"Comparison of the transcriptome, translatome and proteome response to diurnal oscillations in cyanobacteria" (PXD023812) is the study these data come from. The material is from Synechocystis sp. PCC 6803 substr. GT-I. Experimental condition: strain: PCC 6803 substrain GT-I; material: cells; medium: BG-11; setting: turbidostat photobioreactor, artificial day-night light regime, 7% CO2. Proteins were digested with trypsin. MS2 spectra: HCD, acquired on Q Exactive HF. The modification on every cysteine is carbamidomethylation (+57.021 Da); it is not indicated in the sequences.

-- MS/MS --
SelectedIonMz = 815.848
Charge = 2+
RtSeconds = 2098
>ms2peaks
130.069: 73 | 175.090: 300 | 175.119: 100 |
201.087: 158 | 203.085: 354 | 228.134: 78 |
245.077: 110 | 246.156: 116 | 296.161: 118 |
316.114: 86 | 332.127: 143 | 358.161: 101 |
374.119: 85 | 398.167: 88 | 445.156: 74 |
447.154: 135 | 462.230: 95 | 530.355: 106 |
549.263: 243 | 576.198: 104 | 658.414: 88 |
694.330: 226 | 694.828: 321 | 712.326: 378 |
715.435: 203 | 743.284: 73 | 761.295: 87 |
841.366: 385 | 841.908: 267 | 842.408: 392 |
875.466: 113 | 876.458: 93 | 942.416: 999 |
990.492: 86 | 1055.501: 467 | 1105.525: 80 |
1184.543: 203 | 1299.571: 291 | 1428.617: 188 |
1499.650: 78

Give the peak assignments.
175.119 -> y1 +R, 246.156 -> y2 +A, 462.230 -> y4 +SE, 549.263 -> y5 +S, 712.326 -> y6 +Y, 841.366 -> y7 +E, 942.416 -> y8 +T, 1055.501 -> y9 +L, 1184.543 -> y10 +E, 1299.571 -> y11 +D, 1428.617 -> y12 +E, 1499.650 -> y13 +A, 203.085 -> b2 +MA, 332.127 -> b3 +E, 447.154 -> b4 +D, 576.198 -> b5 +E, 175.090 -> a2, 201.087 -> int(AE), 245.077 -> int(ED), 316.114 -> int(AED), 358.161 -> int(DEL), 374.119 -> int(EDE), 445.156 -> int(AEDE)

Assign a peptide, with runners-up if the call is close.
MAEDELTEYSSEAR (high)

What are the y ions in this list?
y1, y2, y4, y5, y6, y7, y8, y9, y10, y11, y12 and y13.